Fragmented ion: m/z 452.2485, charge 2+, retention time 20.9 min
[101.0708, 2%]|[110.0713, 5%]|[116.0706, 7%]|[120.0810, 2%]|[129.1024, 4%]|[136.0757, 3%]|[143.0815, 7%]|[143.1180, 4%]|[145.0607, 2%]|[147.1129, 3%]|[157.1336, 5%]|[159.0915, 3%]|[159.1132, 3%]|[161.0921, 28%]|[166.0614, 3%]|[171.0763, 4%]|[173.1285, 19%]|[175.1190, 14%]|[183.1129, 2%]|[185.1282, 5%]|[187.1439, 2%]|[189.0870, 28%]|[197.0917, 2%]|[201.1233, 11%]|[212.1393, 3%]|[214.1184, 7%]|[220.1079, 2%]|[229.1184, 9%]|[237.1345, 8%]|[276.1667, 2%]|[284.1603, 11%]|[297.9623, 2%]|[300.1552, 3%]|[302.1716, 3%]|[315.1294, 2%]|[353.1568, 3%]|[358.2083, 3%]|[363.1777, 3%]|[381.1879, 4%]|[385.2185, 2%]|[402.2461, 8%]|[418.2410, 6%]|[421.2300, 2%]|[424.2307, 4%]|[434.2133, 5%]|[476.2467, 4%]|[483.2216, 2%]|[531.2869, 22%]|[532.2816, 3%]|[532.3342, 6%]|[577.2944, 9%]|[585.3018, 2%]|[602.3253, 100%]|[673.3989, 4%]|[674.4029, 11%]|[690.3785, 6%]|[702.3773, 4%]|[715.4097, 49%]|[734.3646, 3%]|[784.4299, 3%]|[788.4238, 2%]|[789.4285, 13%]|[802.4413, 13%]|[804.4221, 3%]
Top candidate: TSIAENLR
Estimated confidence: 0.99
Modified residues: none | Elemental formula: C37H66N12O14 | Monoisotopic mass: 902.4821 Da | Error: +0.3 ppm | Intensity explained: 64% | Cleavages seen: 6 of 7 | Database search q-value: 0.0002 | Measured neutral mass: 902.482 Da | Order taken from the database: N6-L7
Peak assignments:
175.1190  y1
402.2461  y3
531.2869  y4
602.3253  y5
715.4097  y6
358.2083  y6^2
802.4413  y7
189.0870  b2
302.1716  b3
385.2185  y3-NH3
585.3018  y5-NH3
784.4299  y7-H2O
171.0763  b2-H2O
284.1603  b3-H2O
161.0921  a2
157.1336  int IA-CO
173.1285  int SI-CO
183.1129  int SI-H2O
185.1282  int IA
201.1233  int SI
315.1294  int AEN

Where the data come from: Proteins were proteolysed with trypsin. Acquisition details: instrument Orbitrap Exploris 480, fragmentation HCD.